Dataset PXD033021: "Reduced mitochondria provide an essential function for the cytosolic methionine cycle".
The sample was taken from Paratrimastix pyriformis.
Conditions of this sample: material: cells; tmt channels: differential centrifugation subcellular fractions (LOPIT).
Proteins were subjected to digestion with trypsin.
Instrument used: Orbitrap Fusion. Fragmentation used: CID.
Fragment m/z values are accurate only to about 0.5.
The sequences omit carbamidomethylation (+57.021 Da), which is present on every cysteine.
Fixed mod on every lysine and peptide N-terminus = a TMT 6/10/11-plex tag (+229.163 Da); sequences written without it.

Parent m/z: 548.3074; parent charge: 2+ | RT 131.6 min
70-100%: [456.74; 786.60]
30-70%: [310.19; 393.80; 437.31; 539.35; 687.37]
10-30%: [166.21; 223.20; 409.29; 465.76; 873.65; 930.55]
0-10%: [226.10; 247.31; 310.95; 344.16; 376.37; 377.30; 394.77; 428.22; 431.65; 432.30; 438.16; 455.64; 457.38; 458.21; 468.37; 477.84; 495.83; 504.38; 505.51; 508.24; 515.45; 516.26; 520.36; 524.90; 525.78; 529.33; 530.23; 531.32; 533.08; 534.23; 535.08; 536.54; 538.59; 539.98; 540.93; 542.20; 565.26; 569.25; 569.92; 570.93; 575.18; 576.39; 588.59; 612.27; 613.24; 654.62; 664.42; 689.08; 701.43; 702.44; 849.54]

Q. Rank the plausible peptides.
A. AMVGVVSGF
Confidence: 99%

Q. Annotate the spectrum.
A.
166.21  y1
223.20  y2
310.19  y3
409.29  y4
432.30  b2
531.32  b3
539.35  prec-H2O²⁺
664.42  y7
687.37  b5
786.60  b6
873.65  b7
930.55  b8

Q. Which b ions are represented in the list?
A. b2, b3, b5, b6, b7 and b8.

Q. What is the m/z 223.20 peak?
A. That peak, m/z 223.20, is y2: the last 2 residues (GF), charge 1+.